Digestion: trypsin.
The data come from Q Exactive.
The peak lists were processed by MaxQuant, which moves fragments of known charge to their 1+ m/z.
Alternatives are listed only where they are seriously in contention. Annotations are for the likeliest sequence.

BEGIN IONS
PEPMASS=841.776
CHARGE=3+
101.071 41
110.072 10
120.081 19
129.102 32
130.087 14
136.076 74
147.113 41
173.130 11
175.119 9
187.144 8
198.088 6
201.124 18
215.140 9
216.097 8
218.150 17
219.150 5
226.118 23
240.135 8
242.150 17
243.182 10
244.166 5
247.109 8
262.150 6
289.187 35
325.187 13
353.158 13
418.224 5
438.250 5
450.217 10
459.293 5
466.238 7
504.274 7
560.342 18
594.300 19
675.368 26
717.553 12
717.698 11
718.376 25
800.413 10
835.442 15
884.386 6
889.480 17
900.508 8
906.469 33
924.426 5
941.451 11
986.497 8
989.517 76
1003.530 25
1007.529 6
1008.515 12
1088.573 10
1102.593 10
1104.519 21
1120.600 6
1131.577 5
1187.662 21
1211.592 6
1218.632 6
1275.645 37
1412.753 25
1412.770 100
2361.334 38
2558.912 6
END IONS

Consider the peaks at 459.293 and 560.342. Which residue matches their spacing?
The difference is 101.049, which corresponds to threonine (T), residue mass 101.048.

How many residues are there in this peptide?
Peptide length = 24 residues.

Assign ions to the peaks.
989.517 [b9-H2O]; 101.071 [imm Q]; 147.113 [y1]; 1275.645 [y13]; 289.187 [y3]; 906.469 [b8]; 129.102 [y1-H2O]; 675.368 [y7]; 1003.530 [y10]; 594.300 [b5]; 560.342 [y6]; 201.124 [y2-NH3]; 218.150 [y2]; 242.150 [LQ internal]; 835.442 [b7]; 130.087 [y1-NH3]; 353.158 [b3]; 1102.593 [b10-H2O]; 800.413 [y16-H2O^2+]; 110.072 [imm H]; 215.140 [TL internal]; 187.144 [TL-CO internal]; 216.097 [b2]; 466.238 [b4]; 504.274 [b9^2+]; 1120.600 [b10]; 198.088 [b2-H2O]; 1218.632 [y12]; 1007.529 [b9]; 418.224 [b7^2+]; 459.293 [y5]

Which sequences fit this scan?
{"SQHLQLQATLQGSQNTLDTAVAAK": "very high"}

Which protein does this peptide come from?
Paraflagellar rod component Par4, putative (Tb05.45E22.830, Q57Z01), residues 443 to 466.

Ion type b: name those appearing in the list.
b2, b3, b4, b5, b7, b8, b9 and b10.

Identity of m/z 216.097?
The annotation at m/z 216.097 is b2, which stands for the first 2 residues (SQ), charge 1+.

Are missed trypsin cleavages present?
Zero.